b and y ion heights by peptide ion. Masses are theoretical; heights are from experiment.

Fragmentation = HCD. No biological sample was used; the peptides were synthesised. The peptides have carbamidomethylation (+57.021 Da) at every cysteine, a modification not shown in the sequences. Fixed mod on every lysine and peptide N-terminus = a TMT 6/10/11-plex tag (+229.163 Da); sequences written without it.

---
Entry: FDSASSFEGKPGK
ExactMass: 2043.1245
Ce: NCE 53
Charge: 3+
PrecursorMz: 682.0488
mz: [376.276, 377.239, 433.297, 472.818, 492.266, 530.350, 579.298, 650.335, 737.367, 824.399, 971.467, 1100.510, 1157.531]
intensity: [410, 340, 240, 20, 1000, 670, 400, 180, 150, 110, 10, 10, 10]
annotation: ["y1", "b1", "y2", "y5 2+", "b2", "y3", "b3", "b4", "b5", "b6", "b7", "b8", "b9"]

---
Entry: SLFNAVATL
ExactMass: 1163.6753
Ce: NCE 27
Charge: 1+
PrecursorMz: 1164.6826
mz: [317.202, 430.286, 577.355, 691.398, 762.435, 861.503, 932.540, 1033.588]
intensity: [60, 130, 200, 240, 580, 1000, 680, 440]
annotation: ["b1", "b2", "b3", "b4", "b5", "b6", "b7", "b8"]

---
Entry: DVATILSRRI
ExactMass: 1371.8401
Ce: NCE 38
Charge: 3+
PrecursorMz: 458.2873
mz: [132.102, 266.172, 288.203, 322.714, 345.197, 379.256, 429.780, 444.266, 465.298, 514.832, 515.303, 531.336, 543.329, 616.350, 621.380, 644.420, 729.434, 757.504, 842.518, 929.589]
intensity: [20, 80, 90, 70, 290, 30, 20, 540, 60, 370, 1000, 130, 100, 890, 20, 90, 160, 20, 80, 30]
annotation: ["y1", "y4 2+", "y2", "y5 2+", "b1", "y6 2+", "y7 2+", "b2", "y8 2+", "y9 2+", "b3", "y4", "b8 2+", "b4", "b9 2+", "y5", "b5", "y6", "b6", "y8"]

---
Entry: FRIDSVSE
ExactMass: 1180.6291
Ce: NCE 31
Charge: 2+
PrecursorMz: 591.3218
mz: [148.060, 235.092, 377.239, 381.229, 424.745, 474.279, 517.795, 533.340, 761.451, 805.405, 848.483, 947.551, 1034.583]
intensity: [110, 310, 10, 1000, 220, 170, 350, 20, 40, 20, 60, 90, 30]
annotation: ["y1", "y2", "b1", "b4 2+", "b5 2+", "b6 2+", "b7 2+", "b2", "b4", "y7", "b5", "b6", "b7"]

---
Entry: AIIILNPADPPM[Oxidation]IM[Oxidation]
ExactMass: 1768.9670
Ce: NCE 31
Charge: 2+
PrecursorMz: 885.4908
mz: [166.053, 279.137, 301.207, 414.291, 426.173, 523.225, 527.375, 620.278, 640.460, 735.305, 753.544, 867.586, 903.395, 964.639, 1035.676, 1150.703]
intensity: [50, 100, 50, 150, 20, 160, 330, 1000, 450, 60, 460, 580, 50, 20, 80, 470]
annotation: ["y1", "y2", "b1", "b2", "y3", "y4", "b3", "y5", "b4", "y6", "b5", "b6", "y8", "b7", "b8", "b9"]

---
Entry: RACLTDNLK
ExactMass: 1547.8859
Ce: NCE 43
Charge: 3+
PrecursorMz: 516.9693
mz: [193.639, 309.173, 365.715, 376.276, 386.271, 416.239, 457.308, 473.753, 489.360, 530.774, 587.316, 603.403, 617.339, 718.430, 730.423, 819.477, 831.471, 946.498, 1060.541, 1092.592, 1173.625]
intensity: [130, 190, 80, 1000, 100, 100, 220, 900, 360, 290, 30, 380, 70, 200, 30, 100, 30, 200, 80, 20, 20]
annotation: ["b1 2+", "b3 2+", "b4 2+", "y1", "b1", "b5 2+", "b2", "b6 2+", "y2", "b7 2+", "b8 2+", "y3", "b3", "y4", "b4", "y5", "b5", "b6", "b7", "y7", "b8"]

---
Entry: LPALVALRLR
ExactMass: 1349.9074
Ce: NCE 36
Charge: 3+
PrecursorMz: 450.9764
mz: [175.119, 222.656, 279.198, 288.203, 314.716, 343.254, 364.250, 420.793, 440.307, 444.304, 456.311, 504.837, 511.344, 532.363, 557.388, 588.905, 624.428, 628.425, 723.497, 727.494, 794.534, 840.578, 907.618, 911.615, 1008.668]
intensity: [360, 10, 40, 100, 70, 510, 80, 50, 60, 30, 40, 1000, 830, 190, 70, 50, 640, 190, 90, 110, 60, 40, 10, 40, 60]
annotation: ["y1", "y3 2+", "y4 2+", "y2", "y5 2+", "b1", "y6 2+", "y7 2+", "b2", "y3", "y8 2+", "y9 2+", "b3", "b8 2+", "y4", "b9 2+", "b4", "y5", "b5", "y6", "b6", "y7", "b7", "y8", "y9"]

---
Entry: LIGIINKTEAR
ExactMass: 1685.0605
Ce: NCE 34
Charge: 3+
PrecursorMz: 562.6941
mz: [175.119, 246.156, 343.254, 375.199, 417.256, 456.338, 474.277, 476.246, 513.360, 530.819, 587.361, 605.918, 615.872, 626.444, 656.442, 672.414, 720.963, 739.528, 756.482, 947.547]
intensity: [200, 740, 180, 10, 80, 90, 30, 20, 110, 40, 20, 140, 210, 190, 90, 340, 1000, 40, 250, 10]
annotation: ["y1", "y2", "b1", "y3", "y5 2+", "b2", "y6 2+", "y4", "b3", "y7 2+", "y8 2+", "b7 2+", "y9 2+", "b4", "b8 2+", "y10 2+", "b9 2+", "b5", "b10 2+", "y6"]

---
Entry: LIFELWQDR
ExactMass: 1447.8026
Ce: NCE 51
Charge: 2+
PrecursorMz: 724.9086
mz: [175.119, 290.146, 343.254, 418.204, 456.338, 603.407, 604.284, 717.368, 732.449, 845.533, 846.410, 993.479, 1106.563]
intensity: [840, 90, 1000, 60, 690, 390, 60, 80, 390, 30, 20, 20, 10]
annotation: ["y1", "y2", "b1", "y3", "b2", "b3", "y4", "y5", "b4", "b5", "y6", "y7", "y8"]

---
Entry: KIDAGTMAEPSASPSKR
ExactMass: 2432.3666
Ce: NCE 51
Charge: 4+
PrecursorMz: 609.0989
mz: [175.119, 294.218, 350.760, 358.734, 402.250, 408.273, 437.769, 443.792, 472.302, 481.285, 522.826, 529.811, 532.377, 587.428, 588.347, 619.409, 623.865, 688.386, 716.462, 803.494, 815.539, 874.531, 943.598, 961.563, 1044.645, 1058.616, 1175.686, 1187.658, 1246.723, 1258.695]
intensity: [340, 150, 50, 50, 20, 1000, 20, 140, 420, 30, 560, 160, 10, 130, 240, 20, 110, 50, 110, 50, 140, 50, 80, 50, 50, 170, 10, 20, 10, 20]
annotation: ["y1", "b1 2+", "b2 2+", "y4 2+", "y5 2+", "b3 2+", "y6 2+", "b4 2+", "b5 2+", "y7 2+", "b6 2+", "y8 2+", "y2", "b1", "b7 2+", "y3", "b8 2+", "b9 2+", "y4", "y5", "b3", "y6", "b5", "y7", "b6", "y8", "b7", "y9", "b8", "y10"]

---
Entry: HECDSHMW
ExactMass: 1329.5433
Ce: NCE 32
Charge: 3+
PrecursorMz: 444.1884
mz: [184.118, 205.097, 248.639, 328.655, 336.138, 367.229, 386.168, 429.684, 473.197, 496.272, 498.214, 656.302, 675.255, 771.329, 858.361]
intensity: [180, 570, 110, 60, 220, 710, 270, 240, 50, 310, 410, 80, 80, 680, 1000]
annotation: ["b1 2+", "y1", "b2 2+", "b3 2+", "y2", "b1", "b4 2+", "b5 2+", "y3", "b2", "b6 2+", "b3", "y5", "b4", "b5"]

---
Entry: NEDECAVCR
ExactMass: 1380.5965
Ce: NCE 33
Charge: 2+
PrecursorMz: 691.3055
mz: [175.119, 344.213, 473.256, 505.255, 588.283, 665.286, 717.325, 794.328, 877.356, 909.355, 948.393, 1047.461, 1207.492]
intensity: [560, 270, 210, 140, 1000, 320, 210, 990, 250, 240, 580, 580, 210]
annotation: ["y1", "b1", "b2", "y4", "b3", "y5", "b4", "y6", "b5", "y7", "b6", "b7", "b8"]

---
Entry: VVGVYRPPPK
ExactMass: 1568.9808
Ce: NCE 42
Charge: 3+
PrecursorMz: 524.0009
mz: [237.168, 285.694, 329.239, 334.221, 376.276, 412.271, 428.307, 452.284, 473.328, 485.328, 493.803, 500.811, 570.381, 571.848, 584.397, 621.382, 667.434, 747.460, 903.561, 1085.667, 1142.688, 1241.757]
intensity: [90, 380, 560, 180, 690, 60, 280, 510, 1000, 700, 30, 50, 870, 140, 810, 330, 790, 250, 40, 80, 40, 40]
annotation: ["y2 2+", "y3 2+", "b1", "y4 2+", "y1", "y5 2+", "b2", "b6 2+", "y2", "b3", "y6 2+", "b7 2+", "y3", "y8 2+", "b4", "y9 2+", "y4", "b5", "b6", "y7", "y8", "y9"]